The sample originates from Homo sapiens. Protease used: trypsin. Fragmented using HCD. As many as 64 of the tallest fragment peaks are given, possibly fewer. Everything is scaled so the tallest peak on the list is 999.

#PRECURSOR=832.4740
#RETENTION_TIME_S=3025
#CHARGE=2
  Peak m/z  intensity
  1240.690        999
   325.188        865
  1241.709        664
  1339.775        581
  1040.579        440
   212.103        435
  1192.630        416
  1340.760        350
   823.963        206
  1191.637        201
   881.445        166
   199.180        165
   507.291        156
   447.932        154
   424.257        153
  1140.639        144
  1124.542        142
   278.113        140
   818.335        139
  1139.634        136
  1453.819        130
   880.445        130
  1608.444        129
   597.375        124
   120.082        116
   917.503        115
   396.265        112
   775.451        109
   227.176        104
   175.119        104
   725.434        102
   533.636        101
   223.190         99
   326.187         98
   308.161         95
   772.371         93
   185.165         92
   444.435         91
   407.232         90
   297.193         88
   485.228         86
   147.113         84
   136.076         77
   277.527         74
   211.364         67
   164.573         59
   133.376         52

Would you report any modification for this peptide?
None.

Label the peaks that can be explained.
m/z 147.113: y1
m/z 212.103: b2
m/z 297.193: a3
m/z 308.161: b3-NH3
m/z 325.188: b3
m/z 396.265: a4
m/z 407.232: b4-NH3
m/z 424.257: b4
m/z 507.291: b5-H2O
m/z 597.375: y5
m/z 725.434: y6
m/z 775.451: y14 2+
m/z 823.963: precursor-NH3 2+
m/z 1040.579: y9
m/z 1139.634: y10
m/z 1140.639: y10 isotope
m/z 1240.690: y11
m/z 1339.775: y12

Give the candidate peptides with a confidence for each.
NPLVTVSDLQHVTLK (confidence 0.99)